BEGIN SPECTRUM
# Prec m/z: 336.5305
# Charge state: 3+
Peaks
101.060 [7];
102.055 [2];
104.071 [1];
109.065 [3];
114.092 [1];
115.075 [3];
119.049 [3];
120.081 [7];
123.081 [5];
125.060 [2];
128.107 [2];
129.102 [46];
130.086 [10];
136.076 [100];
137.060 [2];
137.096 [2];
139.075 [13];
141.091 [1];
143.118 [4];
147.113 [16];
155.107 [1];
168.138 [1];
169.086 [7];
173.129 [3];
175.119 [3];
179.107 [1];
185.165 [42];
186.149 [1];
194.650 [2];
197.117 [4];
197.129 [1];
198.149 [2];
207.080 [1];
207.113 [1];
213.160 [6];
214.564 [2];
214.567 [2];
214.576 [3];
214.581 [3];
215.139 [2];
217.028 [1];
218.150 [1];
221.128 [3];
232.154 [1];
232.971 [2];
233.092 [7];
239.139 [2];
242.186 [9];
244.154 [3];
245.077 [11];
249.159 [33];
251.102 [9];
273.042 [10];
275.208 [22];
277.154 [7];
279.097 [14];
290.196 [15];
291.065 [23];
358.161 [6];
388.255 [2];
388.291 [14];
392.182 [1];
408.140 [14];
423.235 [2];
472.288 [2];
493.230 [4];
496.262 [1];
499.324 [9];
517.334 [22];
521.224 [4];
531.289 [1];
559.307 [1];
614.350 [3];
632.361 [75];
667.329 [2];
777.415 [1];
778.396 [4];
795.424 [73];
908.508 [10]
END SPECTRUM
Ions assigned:
| m/z | ion |
|---|---|
| 102.055 | Imm-E |
| 129.102 | y1-H2O |
| 130.086 | y1-NH3 |
| 136.076 | Imm-Y |
| 147.113 | y1 |
| 185.165 | a2 |
| 194.650 | y3++ |
| 213.160 | b2 |
| 242.186 | internal IK |
| 245.077 | internal DE |
| 249.159 | internal LY-CO |
| 251.102 | internal YD-CO |
| 275.208 | y2 |
| 277.154 | internal LY |
| 279.097 | internal YD |
| 358.161 | internal DEI |
| 388.291 | y3 |
| 392.182 | internal LYD |
| 408.140 | internal YDE |
| 499.324 | y4-H2O |
| 517.334 | y4 |
| 521.224 | internal LYDE |
| 614.350 | y5-H2O |
| 632.361 | y5 |
| 777.415 | y6-H2O |
| 778.396 | y6-NH3 |
| 795.424 | y6 |
| 908.508 | y7 |
Hits:
  VLYDEIKK, possible
  VLYDELKK, possible
Precursor neutral mass: 1006.570 Da

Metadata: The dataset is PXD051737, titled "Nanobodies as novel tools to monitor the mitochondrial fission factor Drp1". The origin of the sample is Homo sapiens. The sample: strain: U2OS; material: cell lysate pull-down (bound fraction); extract: nanotrap immunoprecipitation. Proteins were cut into peptides with trypsin. MS/MS acquired on Q Exactive HF. Multiply charged fragments may be listed at their singly charged m/z, since the data were charge-deconvoluted.